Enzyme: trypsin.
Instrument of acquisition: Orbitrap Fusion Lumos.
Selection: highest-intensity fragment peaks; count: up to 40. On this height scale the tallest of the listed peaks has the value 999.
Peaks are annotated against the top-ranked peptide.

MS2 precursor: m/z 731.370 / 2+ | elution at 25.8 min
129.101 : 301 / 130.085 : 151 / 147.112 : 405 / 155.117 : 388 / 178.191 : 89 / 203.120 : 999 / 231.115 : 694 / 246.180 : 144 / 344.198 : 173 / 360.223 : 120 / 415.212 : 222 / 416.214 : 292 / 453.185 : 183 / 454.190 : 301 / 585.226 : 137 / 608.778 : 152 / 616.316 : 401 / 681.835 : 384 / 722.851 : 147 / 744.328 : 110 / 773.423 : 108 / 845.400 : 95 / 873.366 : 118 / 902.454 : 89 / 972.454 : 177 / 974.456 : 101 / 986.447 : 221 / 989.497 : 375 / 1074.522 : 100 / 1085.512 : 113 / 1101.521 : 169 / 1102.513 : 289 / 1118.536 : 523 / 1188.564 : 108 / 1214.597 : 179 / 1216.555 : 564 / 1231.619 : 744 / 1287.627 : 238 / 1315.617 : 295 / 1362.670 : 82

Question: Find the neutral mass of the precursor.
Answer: It comes to 1460.725 Da, via (m/z − 1.00728) × 2.

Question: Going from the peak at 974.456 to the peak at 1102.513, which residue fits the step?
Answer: A residue mass of 128.059, that of glutamine (Q), matches the observed gap of 128.057.

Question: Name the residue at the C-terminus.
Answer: K = lysine.

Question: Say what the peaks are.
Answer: 203.12 a2, 1231.62 y10, 231.12 b2, 1216.56 b10, 1118.54 y9, 147.11 y1, 616.32 y10^2, 681.84 y11^2, 989.50 y8, 129.10 y1-H2O, 1315.62 b11, 1102.51 b9, 1287.63 a11, 1214.60 y10-NH3, 344.20 b3, 1101.52 y9-NH3, 608.78 b10^2, 130.09 y1-NH3, 722.85 prec-NH3^2, 246.18 y2, 360.22 y3, 773.42 y6, 1188.56 a10, 974.46 b8, 1074.52 a9, 902.45 y7, 1362.67 y11

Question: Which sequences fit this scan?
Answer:
- VMLESEREQNVK, almost certain, 99%

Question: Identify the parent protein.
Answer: Transport and Golgi organization protein 1 homolog (MIA3, Q5JRA6), residues 1288 to 1299.

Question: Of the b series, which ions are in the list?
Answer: b2, b3, b8, b9, b10 and b11.